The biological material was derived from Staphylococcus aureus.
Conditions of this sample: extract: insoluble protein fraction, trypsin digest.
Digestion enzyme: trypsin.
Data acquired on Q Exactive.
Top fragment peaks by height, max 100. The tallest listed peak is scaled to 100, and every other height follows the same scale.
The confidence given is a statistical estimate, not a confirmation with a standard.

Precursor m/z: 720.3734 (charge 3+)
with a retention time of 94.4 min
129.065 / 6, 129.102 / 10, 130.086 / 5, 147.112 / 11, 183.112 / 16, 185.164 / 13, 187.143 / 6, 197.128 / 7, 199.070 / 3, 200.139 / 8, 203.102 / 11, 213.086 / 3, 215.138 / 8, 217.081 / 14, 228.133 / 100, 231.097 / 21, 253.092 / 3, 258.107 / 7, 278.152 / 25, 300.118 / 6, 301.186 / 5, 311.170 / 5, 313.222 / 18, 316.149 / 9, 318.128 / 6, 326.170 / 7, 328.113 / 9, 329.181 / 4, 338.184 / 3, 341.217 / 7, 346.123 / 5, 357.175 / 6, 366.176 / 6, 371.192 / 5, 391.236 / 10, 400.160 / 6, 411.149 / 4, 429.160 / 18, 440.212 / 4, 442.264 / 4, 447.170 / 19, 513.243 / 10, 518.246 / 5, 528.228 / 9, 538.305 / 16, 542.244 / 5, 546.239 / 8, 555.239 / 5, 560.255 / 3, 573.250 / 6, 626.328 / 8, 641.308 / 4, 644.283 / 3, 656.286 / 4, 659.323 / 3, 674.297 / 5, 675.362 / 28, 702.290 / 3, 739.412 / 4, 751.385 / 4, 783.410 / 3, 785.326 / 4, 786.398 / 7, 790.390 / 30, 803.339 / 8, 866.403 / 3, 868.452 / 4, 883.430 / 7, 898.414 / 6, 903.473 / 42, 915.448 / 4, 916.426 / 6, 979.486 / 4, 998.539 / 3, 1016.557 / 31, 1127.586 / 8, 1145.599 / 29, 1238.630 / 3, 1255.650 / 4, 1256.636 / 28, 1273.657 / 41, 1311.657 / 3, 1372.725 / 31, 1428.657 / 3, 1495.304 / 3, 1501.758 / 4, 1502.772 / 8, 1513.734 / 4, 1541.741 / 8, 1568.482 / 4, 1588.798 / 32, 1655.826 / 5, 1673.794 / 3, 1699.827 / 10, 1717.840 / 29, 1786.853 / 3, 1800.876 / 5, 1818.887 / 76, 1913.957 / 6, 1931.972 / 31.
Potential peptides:
1. AGVITESEVQEIIDHFIMK [near certain, 99%]
Elemental formula: C96H155N23O31S; Monoisotopic mass: 2158.0980 Da; Error: +0.2 ppm; Explained intensity: 77%; Bonds covered: 17 of 18; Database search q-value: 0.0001; Source protein: Formate acetyltransferase (pflB, Q99WZ7); Neutral mass: 2158.098 Da
Assignments:
129.065,b2
129.102,y1-H2O
130.086,y1-NH3
147.112,y1
187.143,internal IT-CO
197.128,internal IT-H2O
199.070,internal ES-H2O
200.139,a3
203.102,internal TE-CO
213.086,internal TE-H2O
215.138,internal IT
217.081,internal ES
228.133,b3
231.097,internal TE
253.092,internal DH
258.107,internal QE
278.152,y2
300.118,internal TES-H2O
313.222,a4
316.149,internal SEV
318.128,internal TES
328.113,internal ESE-H2O
338.184,y5++
341.217,b4
346.123,internal ESE
357.175,internal EVQ
366.176,internal IDH
371.192,internal QEI
391.236,y3
400.160,internal DHF
442.264,b5
447.170,internal TESE
513.243,internal IDHF
538.305,y4
675.362,y5
751.385,y12++
790.390,y6
903.473,y7
998.539,y8-H2O
1016.557,y8
1127.586,y9-H2O
1145.599,y9
1238.630,b12-H2O
1255.650,y10-H2O
1256.636,b12
1273.657,y10
1372.725,y11
1501.758,y12
1588.798,y13
1699.827,y14-H2O
1717.840,y14
1800.876,y15-H2O
1818.887,y15
1913.957,y16-H2O
1931.972,y16